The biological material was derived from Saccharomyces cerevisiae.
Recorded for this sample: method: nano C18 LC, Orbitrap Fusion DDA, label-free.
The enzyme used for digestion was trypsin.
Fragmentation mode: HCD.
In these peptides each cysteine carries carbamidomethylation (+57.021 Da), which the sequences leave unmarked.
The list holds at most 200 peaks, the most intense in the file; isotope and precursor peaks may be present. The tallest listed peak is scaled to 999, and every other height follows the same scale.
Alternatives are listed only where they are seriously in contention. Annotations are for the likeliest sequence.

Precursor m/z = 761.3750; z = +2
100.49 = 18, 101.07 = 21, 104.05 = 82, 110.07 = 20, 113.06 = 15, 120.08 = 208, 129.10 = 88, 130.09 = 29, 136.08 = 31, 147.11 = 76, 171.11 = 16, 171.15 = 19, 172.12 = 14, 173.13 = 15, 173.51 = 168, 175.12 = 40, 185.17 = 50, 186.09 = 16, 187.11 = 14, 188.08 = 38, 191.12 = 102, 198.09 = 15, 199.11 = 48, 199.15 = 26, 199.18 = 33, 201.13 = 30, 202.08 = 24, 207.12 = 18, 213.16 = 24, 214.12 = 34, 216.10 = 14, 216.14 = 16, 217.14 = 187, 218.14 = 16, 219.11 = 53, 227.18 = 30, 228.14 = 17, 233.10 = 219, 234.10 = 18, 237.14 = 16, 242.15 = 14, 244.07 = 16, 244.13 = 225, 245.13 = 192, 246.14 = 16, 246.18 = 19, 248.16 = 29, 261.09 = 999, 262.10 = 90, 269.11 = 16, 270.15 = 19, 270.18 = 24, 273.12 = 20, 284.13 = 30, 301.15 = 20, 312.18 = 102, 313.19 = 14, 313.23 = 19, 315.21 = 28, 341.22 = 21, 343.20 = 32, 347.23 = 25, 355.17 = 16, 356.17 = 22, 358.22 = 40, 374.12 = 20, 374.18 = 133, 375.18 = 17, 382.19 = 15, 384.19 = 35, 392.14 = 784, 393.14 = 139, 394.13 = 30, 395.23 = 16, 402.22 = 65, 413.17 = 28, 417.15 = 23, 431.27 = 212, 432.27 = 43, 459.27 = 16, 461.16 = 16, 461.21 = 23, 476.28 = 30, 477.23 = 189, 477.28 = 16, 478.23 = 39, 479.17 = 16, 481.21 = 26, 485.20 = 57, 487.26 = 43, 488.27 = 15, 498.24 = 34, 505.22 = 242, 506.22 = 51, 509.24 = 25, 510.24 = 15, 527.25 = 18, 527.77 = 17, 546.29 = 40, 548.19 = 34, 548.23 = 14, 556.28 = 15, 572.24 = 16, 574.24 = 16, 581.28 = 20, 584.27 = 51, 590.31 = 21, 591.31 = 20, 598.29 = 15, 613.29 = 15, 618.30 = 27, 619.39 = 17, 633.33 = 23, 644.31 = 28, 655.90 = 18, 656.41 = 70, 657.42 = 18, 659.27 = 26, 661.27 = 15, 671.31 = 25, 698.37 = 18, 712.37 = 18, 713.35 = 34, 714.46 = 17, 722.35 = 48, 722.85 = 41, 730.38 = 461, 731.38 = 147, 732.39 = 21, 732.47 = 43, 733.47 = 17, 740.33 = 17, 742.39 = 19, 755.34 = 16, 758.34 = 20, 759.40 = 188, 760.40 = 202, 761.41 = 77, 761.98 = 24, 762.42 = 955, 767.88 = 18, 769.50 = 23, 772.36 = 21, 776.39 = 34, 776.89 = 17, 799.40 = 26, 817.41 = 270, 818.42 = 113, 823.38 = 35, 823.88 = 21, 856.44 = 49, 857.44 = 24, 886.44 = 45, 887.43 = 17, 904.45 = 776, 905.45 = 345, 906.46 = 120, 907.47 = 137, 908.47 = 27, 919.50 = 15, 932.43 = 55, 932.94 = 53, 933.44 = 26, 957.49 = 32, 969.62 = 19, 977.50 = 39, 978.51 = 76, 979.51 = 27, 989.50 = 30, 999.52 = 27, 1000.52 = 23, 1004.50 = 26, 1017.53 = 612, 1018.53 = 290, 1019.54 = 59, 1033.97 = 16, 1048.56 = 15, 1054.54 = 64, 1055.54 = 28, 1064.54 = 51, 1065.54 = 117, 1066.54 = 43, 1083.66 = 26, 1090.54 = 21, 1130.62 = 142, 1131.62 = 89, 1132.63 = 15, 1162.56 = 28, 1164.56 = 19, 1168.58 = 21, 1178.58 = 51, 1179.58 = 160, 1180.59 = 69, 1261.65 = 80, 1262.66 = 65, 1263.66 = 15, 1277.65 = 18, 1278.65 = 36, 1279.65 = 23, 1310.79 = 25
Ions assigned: {"101.07": "immonium Q", "104.05": "immonium M", "129.10": "y1-H2O+", "130.09": "y1-NH3+", "147.11": "y1+", "173.13": "int. IS-CO", "186.09": "int. GQ", "199.18": "int. II-CO", "201.13": "int. IS", "217.14": "int. MI-CO", "218.14": "int. MI-CO M+1", "227.18": "int. II", "228.14": "int. QV", "233.10": "a2+", "234.10": "a2+ M+1", "245.13": "int. MI", "246.14": "int. MI M+1", "246.18": "y2+", "261.09": "b2+", "262.10": "b2+ M+1", "356.17": "int. EMI-H2O", "358.22": "int. MII", "374.12": "b3-H2O+", "374.18": "int. EMI", "375.18": "int. EMI M+1", "392.14": "b3+", "393.14": "b3+ M+1", "431.27": "y4+", "432.27": "y4+ M+1", "477.23": "a4+", "478.23": "a4+ M+1", "485.20": "int. PSDGQ", "487.26": "int. EMII", "488.27": "int. EMII M+1", "505.22": "b4+", "506.22": "b4+ M+1", "546.29": "y5+", "584.27": "int. PSDGQV", "590.31": "a5+", "618.30": "b5+", "633.33": "y6+", "712.37": "y7-H2O+", "713.35": "y7-NH3+", "730.38": "y7+", "731.38": "y7+ M+1", "732.39": "y7+ M+2", "799.40": "y8-H2O+", "817.41": "y8+", "818.42": "y8+ M+1", "886.44": "y9-H2O+", "887.43": "y9-H2O+ M+1", "904.45": "y9+", "905.45": "y9+ M+1", "906.46": "y9+ M+2", "907.47": "y9+ M+3", "999.52": "y10-H2O+", "1000.52": "y10-H2O+ M+1", "1017.53": "y10+", "1018.53": "y10+ M+1", "1019.54": "y10+ M+2", "1130.62": "y11+", "1131.62": "y11+ M+1", "1132.63": "y11+ M+2", "1261.65": "y12+", "1262.66": "y12+ M+1", "1263.66": "y12+ M+2"}
Peptide call: MEMIISSPSDGQVK
Posterior probability: 0.99
Next best: none
PTMs: none
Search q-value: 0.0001
Protein match: Pyruvate carboxylase 1 (PYC1, P11154)
Location: 1136-1149
Species: Saccharomyces cerevisiae
Observed mass: 1520.735 Da